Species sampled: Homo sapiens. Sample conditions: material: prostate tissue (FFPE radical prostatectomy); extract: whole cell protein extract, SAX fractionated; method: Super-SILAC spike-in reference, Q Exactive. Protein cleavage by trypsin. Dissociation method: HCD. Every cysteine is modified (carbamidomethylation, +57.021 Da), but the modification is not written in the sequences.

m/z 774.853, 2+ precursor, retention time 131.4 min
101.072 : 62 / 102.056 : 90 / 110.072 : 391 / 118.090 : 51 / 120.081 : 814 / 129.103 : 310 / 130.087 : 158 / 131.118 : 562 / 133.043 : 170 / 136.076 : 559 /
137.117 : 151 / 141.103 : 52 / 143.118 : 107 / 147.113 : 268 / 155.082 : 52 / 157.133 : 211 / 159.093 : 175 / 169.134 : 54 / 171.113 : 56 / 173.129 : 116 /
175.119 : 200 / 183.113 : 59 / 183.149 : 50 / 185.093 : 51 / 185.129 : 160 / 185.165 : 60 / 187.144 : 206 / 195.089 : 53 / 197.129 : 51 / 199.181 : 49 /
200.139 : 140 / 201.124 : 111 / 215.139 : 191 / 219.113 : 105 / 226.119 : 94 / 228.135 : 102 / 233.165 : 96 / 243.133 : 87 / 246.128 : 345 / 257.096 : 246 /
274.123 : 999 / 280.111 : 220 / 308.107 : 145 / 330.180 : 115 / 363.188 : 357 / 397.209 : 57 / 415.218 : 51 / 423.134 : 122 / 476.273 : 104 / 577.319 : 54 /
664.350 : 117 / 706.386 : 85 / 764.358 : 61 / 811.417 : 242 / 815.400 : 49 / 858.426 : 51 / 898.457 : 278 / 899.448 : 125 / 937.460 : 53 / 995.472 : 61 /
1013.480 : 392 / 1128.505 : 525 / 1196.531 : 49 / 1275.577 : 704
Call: LCFDN[Deamidated]SFSTISEK (0.99)
Share of listed intensity explained: 61%
Protein: Transmembrane emp24 domain-containing protein 1 (TMED1, Q13445)
Organism: Homo sapiens
Order not shown by the fragments: L1-C2, S11-E12
Assignments: {"147.113": "y1", "363.188": "y3", "476.273": "y4", "577.319": "y5", "664.350": "y6", "811.417": "y7", "898.457": "y8", "1013.480": "y9", "1128.505": "y10", "1275.577": "y11", "274.123": "b2", "129.103": "y1-H2O", "130.087": "y1-NH3", "397.209": "y7-H2O++", "995.472": "y9-H2O", "246.128": "a2", "173.129": "int IS-CO", "183.113": "int IS-H2O", "187.144": "int TI-CO", "197.129": "int TI-H2O", "201.124": "int IS", "215.139": "int TI", "280.111": "int CF-CO", "308.107": "int CF", "423.134": "int CFD", "102.056": "E immonium", "120.081": "F immonium", "133.043": "C(cam) immonium"}